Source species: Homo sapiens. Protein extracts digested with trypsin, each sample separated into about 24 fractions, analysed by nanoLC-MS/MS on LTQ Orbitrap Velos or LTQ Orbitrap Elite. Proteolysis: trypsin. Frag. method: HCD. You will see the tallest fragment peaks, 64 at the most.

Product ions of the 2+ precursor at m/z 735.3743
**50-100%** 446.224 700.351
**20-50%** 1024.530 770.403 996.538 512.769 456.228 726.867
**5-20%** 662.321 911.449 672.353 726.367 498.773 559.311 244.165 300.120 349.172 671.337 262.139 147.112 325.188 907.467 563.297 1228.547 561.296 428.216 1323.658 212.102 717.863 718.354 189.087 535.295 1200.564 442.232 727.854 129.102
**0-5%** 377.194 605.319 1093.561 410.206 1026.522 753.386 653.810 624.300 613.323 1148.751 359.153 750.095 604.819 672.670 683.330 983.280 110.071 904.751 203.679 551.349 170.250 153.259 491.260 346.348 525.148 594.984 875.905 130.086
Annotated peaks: 147.11 y1, 262.14 y2, 349.17 y3, 446.22 y4, 559.31 y5, 770.40 y7, 907.47 y8, 1093.56 y10, 377.19 b3, 563.30 b5, 700.35 b6, 911.45 b8, 456.23 b8 2+, 1024.53 b9, 512.77 b9 2+, 561.30 b10 2+, 604.82 b11 2+, 1323.66 b12, 662.32 b12 2+, 129.10 y1-H2O, 130.09 y1-NH3, 428.22 y4-H2O, 753.39 y7-NH3, 683.33 b6-NH3, 653.81 b12-NH3 2+, 535.30 a5, 672.35 a6, 996.54 a9, 726.37 precursor-H2O 2+, 726.87 precursor-NH3 2+, 212.10 int PN, 300.12 int PSD, 325.19 int PNL, 624.30 int PNLPSD, 110.07 imm. H, 605.32 b11 2+ isotope
Call: GYRSVHPNLPSDK (confidence 99%)
Modifications: none; Chemical formula: C64H100N20O20; Mass error: -5.6 ppm; Organism: Homo sapiens; Order not fixed by the main ion series: G1-R3, S4-V5, P7-N8